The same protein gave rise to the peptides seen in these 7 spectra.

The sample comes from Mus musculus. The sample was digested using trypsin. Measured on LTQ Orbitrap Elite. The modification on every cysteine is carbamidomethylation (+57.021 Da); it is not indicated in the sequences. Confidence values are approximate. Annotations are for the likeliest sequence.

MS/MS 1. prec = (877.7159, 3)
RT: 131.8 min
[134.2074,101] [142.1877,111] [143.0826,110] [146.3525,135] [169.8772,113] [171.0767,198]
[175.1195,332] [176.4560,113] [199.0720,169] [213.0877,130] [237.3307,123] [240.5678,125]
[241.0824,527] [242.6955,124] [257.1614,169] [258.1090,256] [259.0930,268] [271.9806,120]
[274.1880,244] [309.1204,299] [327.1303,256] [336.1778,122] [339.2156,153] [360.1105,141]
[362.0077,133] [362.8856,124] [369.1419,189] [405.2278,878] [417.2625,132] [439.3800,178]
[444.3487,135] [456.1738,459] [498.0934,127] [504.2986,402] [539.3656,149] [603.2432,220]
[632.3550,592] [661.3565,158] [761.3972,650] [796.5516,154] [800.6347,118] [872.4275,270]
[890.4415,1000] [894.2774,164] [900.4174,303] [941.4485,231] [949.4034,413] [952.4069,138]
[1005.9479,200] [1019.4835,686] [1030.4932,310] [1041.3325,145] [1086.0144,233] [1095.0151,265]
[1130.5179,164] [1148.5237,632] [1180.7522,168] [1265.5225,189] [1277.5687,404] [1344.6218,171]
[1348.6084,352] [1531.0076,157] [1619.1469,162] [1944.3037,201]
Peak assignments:
mz,ion
175.1195,y1+
274.1880,y2+
405.2278,y3+
504.2986,y4+
632.3550,y5+
761.3972,y6+
1019.4835,y8+
1148.5237,y9+
1277.5687,y10+
1348.6084,y11+
949.4034,y15++
1005.9479,y16++
890.4415,b7+
257.1614,y2-NH3+
1130.5179,y9-H2O+
900.4174,y15-H3PO4++
1030.4932,y17-H3PO4++
1095.0151,y18-H3PO4++
199.0720,b2-H2O+
327.1303,b3-H2O+
456.1738,b4-H2O+
603.2432,b5-H2O+
872.4275,b7-H2O+
1265.5225,b10-H2O+
241.0824,internal EE-H2O
258.1090,internal QE
259.0930,internal EE
417.2625,internal FLR
Possible identities:
- ESQEFLRS(ph)PEAEEEEEQVMVR | 0.99

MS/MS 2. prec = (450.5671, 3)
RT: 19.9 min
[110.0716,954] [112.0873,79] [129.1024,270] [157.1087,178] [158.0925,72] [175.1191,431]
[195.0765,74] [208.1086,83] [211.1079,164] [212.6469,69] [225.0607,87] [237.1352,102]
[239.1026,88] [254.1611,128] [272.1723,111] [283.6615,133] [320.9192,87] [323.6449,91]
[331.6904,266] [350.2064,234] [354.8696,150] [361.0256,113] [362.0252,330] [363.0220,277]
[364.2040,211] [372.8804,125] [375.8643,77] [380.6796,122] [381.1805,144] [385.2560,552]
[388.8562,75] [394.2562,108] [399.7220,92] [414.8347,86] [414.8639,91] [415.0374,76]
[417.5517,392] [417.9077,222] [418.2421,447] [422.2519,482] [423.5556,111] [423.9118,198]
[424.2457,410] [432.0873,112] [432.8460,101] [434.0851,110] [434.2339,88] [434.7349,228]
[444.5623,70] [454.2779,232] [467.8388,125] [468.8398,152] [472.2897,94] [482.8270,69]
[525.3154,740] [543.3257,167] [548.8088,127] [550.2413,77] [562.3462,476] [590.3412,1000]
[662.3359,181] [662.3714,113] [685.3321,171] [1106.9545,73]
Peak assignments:
mz,ion
175.1191,y1+
385.2560,y3+
380.6796,y6++
254.1611,b2+
422.2519,b4+
590.3412,b6+
364.2040,b7++
399.7220,b8++
157.1087,y1-H2O+
158.0925,y1-NH3+
454.2779,y4-H3PO4+
525.3154,y5-H3PO4+
662.3714,y6-H3PO4+
331.6904,y6-H3PO4++
237.1352,b2-NH3+
434.2339,b9-H3PO4++
394.2562,a4+
562.3462,a6+
417.9077,parent-H3PO4+++
444.5623,parent-H2O+++
110.0716,Imm-H
112.0873,Imm-R-NH3
Possible identities:
- RPPAPAHAS(ph)PIR | 0.99

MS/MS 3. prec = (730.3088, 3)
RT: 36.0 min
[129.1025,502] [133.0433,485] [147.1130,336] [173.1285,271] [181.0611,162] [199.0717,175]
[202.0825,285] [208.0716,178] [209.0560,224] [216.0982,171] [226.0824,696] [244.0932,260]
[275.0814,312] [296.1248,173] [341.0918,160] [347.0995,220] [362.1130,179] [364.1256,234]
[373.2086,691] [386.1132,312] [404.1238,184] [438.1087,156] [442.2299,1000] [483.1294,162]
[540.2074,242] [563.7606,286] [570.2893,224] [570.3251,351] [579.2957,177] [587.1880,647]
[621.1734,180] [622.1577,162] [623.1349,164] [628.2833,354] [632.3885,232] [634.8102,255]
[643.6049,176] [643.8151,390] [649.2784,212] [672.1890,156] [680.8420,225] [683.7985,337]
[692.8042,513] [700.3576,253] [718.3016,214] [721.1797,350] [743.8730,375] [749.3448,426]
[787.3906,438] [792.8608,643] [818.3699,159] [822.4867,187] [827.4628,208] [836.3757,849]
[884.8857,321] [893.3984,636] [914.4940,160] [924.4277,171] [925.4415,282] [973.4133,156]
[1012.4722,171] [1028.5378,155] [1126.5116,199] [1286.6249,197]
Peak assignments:
mz,ion
147.1130,y1+
373.2086,y3+
540.2074,y4+
925.4415,y8+
1012.4722,y9+
1126.5116,y10+
563.7606,y10++
628.2833,y11++
692.8042,y12++
749.3448,y13++
792.8608,y14++
836.3757,y15++
893.3984,y16++
973.4133,y17++
649.2784,y17+++
244.0932,b2+
404.1238,b3+
129.1025,y1-H2O+
442.2299,y4-H3PO4+
570.3251,y5-H3PO4+
827.4628,y8-H3PO4+
914.4940,y9-H3PO4+
1028.5378,y10-H3PO4+
579.2957,y11-H3PO4++
1286.6249,y12-H3PO4+
643.8151,y12-H3PO4++
683.7985,y12-H2O++
700.3576,y13-H3PO4++
743.8730,y14-H3PO4++
787.3906,y15-H3PO4++
884.8857,y16-NH3++
924.4277,y17-H3PO4++
226.0824,b2-H2O+
386.1132,b3-H2O+
587.1880,b5-H2O+
216.0982,a2+
202.0825,internal NS
275.0814,internal NC
362.1130,internal CNS
133.0433,Imm-C(cam)
Possible identities:
- ENCNSSIEENSGTVKS(ph)PEK | 0.99

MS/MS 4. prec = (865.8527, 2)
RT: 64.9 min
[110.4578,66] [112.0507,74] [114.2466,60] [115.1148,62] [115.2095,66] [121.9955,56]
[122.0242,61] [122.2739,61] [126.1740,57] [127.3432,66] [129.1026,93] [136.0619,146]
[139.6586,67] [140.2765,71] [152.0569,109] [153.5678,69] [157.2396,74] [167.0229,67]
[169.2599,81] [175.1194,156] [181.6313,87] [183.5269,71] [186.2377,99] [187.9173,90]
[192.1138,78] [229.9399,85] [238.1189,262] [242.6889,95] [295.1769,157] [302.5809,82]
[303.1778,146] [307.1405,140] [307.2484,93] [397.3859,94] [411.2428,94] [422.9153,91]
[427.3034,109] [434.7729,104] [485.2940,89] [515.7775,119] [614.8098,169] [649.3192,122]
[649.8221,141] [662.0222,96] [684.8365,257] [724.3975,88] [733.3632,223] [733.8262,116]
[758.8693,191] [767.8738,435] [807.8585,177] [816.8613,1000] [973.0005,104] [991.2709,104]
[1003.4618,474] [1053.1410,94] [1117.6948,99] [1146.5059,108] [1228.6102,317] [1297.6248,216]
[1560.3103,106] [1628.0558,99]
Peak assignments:
mz,ion
175.1194,y1+
303.1778,y2+
1003.4618,y8+
1228.6102,y10+
614.8098,y10++
733.8262,y12++
1297.6248,y11-H3PO4+
649.3192,y11-H3PO4++
684.8365,y12-H3PO4++
733.3632,y13-H3PO4++
238.1189,b3-H3PO4+
816.8613,parent-H3PO4++
649.8221,y11-H3PO4++ isotope
Possible identities:
- S(ph)PAS(ph)PKWEQAGEQR | 0.99

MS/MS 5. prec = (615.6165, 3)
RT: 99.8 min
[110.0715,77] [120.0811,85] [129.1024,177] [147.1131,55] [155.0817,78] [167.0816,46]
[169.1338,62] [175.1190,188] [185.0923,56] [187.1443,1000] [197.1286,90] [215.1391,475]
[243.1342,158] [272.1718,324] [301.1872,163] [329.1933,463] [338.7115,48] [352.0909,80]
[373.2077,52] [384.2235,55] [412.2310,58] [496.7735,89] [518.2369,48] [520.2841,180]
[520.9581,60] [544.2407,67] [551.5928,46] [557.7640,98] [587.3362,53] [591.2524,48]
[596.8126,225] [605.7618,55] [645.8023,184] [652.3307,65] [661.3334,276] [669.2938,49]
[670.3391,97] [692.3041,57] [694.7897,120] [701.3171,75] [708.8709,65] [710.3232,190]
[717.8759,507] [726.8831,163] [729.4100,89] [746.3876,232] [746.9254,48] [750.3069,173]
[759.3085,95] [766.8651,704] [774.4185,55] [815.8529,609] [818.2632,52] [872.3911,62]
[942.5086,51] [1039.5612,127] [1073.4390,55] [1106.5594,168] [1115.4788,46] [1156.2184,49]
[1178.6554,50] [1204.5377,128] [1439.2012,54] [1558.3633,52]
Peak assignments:
mz,ion
175.1190,y1+
329.1933,y3+
694.7897,y11++
759.3085,y12++
815.8529,y13++
544.2407,y13+++
872.3911,y14++
215.1391,b2+
412.2310,y4-H3PO4+
645.8023,y11-H3PO4++
710.3232,y12-H3PO4++
766.8651,y13-H3PO4++
197.1286,b2-H2O+
750.3069,b12-NH3++
187.1443,a2+
155.0817,internal PG
243.1342,internal LE
Possible identities:
- TLLEAENS(ph)RLQT(ph)PGR | 0.99

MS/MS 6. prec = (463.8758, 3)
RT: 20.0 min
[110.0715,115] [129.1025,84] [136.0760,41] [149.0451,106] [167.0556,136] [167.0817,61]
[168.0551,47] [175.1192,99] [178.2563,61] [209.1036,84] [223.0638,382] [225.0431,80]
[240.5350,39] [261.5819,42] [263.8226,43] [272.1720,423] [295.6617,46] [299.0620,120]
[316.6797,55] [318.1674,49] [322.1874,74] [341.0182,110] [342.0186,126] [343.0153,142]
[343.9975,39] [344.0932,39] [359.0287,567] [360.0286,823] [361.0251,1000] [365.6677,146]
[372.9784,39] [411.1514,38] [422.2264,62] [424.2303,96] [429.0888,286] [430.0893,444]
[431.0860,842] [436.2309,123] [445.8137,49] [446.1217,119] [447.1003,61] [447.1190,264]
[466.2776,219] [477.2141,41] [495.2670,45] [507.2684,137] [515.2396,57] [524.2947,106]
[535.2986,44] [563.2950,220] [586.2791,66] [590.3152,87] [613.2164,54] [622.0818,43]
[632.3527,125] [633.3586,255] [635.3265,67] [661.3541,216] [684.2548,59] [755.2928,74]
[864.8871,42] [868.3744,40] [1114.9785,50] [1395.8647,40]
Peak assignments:
mz,ion
175.1192,y1+
272.1720,y2+
613.2164,y4+
684.2548,y5+
755.2928,y6+
209.1036,b2+
322.1874,b3+
436.2309,b4+
507.2684,b5+
635.3265,b6+
318.1674,b6++
515.2396,y4-H3PO4+
586.2791,y5-H3PO4+
110.0715,Imm-H
Possible identities:
- AHLNAQAACT(ph)PR | 0.99

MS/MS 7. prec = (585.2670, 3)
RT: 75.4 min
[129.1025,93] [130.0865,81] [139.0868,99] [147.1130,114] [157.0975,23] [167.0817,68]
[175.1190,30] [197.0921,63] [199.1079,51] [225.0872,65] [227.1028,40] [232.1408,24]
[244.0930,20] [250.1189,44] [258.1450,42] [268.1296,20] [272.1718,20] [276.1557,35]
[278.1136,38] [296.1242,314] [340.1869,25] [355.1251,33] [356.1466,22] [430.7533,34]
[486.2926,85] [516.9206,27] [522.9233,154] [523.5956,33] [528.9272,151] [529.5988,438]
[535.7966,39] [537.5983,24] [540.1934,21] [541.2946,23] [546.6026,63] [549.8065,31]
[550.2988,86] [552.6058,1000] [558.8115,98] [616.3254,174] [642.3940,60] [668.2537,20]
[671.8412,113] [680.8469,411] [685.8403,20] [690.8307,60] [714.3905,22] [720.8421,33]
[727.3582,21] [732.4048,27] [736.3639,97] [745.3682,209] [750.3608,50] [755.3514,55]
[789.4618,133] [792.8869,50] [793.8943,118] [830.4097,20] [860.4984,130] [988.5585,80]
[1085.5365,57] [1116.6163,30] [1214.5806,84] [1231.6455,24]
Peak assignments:
mz,ion
147.1130,y1+
276.1557,y2+
486.2926,y4+
642.3940,y5+
789.4618,y6+
860.4984,y7+
430.7533,y7++
988.5585,y8+
1116.6163,y9+
558.8115,y9++
1231.6455,y10+
616.3254,y10++
680.8469,y11++
745.3682,y12++
793.8943,y13++
529.5988,y13+++
129.1025,y1-H2O+
130.0865,y1-NH3+
258.1450,y2-H2O+
549.8065,y9-H2O++
550.2988,y9-NH3++
671.8412,y11-H2O++
736.3639,y12-H2O++
167.0817,b2-H3PO4+
296.1242,b3-H3PO4+
540.1934,b5-H3PO4+
668.2537,b6-H3PO4+
690.8307,b12-H3PO4++
755.3514,b13-H3PO4++
552.6058,parent-H3PO4+++
199.1079,internal PE-CO
227.1028,internal PE
244.0930,internal DQ
340.1869,internal PLE
356.1466,internal PEE
Possible identities:
- S(ph)PEEDQQAFRPLEK | 0.99

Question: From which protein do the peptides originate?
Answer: Nestin (Nes, Q6P5H2).